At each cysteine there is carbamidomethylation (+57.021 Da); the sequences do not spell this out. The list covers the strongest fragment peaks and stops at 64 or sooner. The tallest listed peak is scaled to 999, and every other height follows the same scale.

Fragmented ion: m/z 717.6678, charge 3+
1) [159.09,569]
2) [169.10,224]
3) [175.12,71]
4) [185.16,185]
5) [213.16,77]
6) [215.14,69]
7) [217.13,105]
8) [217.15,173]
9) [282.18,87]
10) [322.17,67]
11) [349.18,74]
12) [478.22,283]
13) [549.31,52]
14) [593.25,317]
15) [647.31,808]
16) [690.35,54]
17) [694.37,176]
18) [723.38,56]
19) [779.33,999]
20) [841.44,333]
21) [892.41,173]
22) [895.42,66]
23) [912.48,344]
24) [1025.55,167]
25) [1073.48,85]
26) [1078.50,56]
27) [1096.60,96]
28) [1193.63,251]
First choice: VLAEMTQQGDWIWDESSR (high)
Mods: none; Molecular formula: C93H139N25O32S; Precursor mass error: +3.6 ppm; Organism: Streptococcus mutans; Precursor neutral mass: 2149.982 Da; Order not shown by the fragments: V1-L2, A3-D10
Identified fragments:
1) [159.09,569] <Imm-W>
2) [169.10,224] <unknown>
3) [175.12,71] <y1>
4) [185.16,185] <a2>
5) [213.16,77] <b2>
6) [215.14,69] <unknown>
7) [217.13,105] <unknown>
8) [217.15,173] <unknown>
9) [282.18,87] <unknown>
10) [322.17,67] <unknown>
11) [349.18,74] <y3>
12) [478.22,283] <y4>
13) [549.31,52] <unknown>
14) [593.25,317] <y5>
15) [647.31,808] <unknown>
16) [690.35,54] <unknown>
17) [694.37,176] <unknown>
18) [723.38,56] <unknown>
19) [779.33,999] <y6>
20) [841.44,333] <unknown>
21) [892.41,173] <y7>
22) [895.42,66] <unknown>
23) [912.48,344] <unknown>
24) [1025.55,167] <unknown>
25) [1073.48,85] <b10>
26) [1078.50,56] <y8>
27) [1096.60,96] <unknown>
28) [1193.63,251] <unknown>

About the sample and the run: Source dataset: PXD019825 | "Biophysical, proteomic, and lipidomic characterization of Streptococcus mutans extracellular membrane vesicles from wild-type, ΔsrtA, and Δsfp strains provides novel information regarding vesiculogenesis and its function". Taxonomy: Streptococcus mutans serotype C. Conditions of this sample: material: cytoplasmic membrane; medium: Terleckyj defined medium; genotype: sfp deletion. Enzyme used for proteolysis: trypsin. Note that the instrument was Q Exactive HF.